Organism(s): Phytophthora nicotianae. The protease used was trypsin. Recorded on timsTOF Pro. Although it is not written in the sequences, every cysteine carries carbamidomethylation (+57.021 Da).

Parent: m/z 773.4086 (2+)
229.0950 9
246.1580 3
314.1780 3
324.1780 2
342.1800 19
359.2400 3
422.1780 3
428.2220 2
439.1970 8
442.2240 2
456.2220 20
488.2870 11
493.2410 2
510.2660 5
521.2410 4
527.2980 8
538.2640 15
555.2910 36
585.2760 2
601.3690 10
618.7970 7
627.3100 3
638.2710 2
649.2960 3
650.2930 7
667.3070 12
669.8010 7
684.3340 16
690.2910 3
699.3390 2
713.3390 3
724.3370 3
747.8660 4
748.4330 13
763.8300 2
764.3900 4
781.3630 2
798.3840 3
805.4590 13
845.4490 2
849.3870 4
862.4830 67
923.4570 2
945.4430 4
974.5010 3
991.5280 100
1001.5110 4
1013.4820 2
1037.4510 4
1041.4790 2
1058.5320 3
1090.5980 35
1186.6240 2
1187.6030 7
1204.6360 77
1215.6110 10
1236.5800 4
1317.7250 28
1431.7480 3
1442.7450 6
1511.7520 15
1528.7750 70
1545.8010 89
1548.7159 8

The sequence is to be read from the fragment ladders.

The 2+ precursor at m/z 773.4086 corresponds to a neutral mass of 1544.803 Da.

The y-ion series, read from the C-terminus, with a start of 19.018 (water plus a proton):
y2 246.1580: +227.1402 = a gap, perhaps A + R, or L/I + N, or Q + V
y3 359.2400: +113.0820 = L/I
y4 488.2870: +129.0470 = E
y5 601.3690: +113.0820 = L/I
y6 748.4330: +147.0640 = F
y7 805.4590: +57.0260 = G
y8 862.4830: +57.0240 = G
y9 991.5280: +129.0450 = E
y10 1090.5980: +99.0700 = V
y11 1204.6360: +114.0380 = N
y12 1317.7250: +113.0890 = L/I
y13 1431.7480: +114.0230 = N
Final y -> MH+: 114.06 = N

Reading from the N-terminal end, the b series starts at a proton (1.007):
b2 229.0950: +228.0877 = a gap, perhaps M + P, or N + N
b3 342.1800: +113.0850 = L/I
b4 456.2220: +114.0420 = N
b5 555.2910: +99.0690 = V
b6 684.3340: +129.0430 = E
b(n) 798.3840: +114.0500 = perhaps N, or G + G
b(n) 945.4430: +147.0590 = F
b(n) 1058.5320: +113.0890 = L/I

From these steps alone: NNLNVEGGFLEL<227.1402>. L = Leu or Ile.

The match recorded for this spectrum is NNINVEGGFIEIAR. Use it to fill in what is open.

- AR: calculated 227.138, observed 227.1402
Total: 1544.795 Da calculated, 1544.803 Da from the precursor.

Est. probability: 99%
Peak labels: y2 246.1580 | y3 359.2400 | y4 488.2870 | y5 601.3690 | y6 748.4330 | y7 805.4590 | y8 862.4830 | y9 991.5280 | y10 1090.5980 | y11 1204.6360 | y12 1317.7250 | y13 1431.7480 | b2 229.0950 | b3 342.1800 | b4 456.2220 | b5 555.2910 | b6 684.3340 | b8 798.3840 | b9 945.4430 | b10 1058.5320 | y8-NH3 845.4490 | y9-NH3 974.5010 | y11-H2O 1186.6240 | y11-NH3 1187.6030 | b4-NH3 439.1970 | b5-NH3 538.2640 | b6-NH3 667.3070 | b7-NH3 724.3370 | b8-NH3 781.3630 | a3 314.1780 | a5 527.2980 | prec-H2O(2+) 764.3900 | prec 1545.8010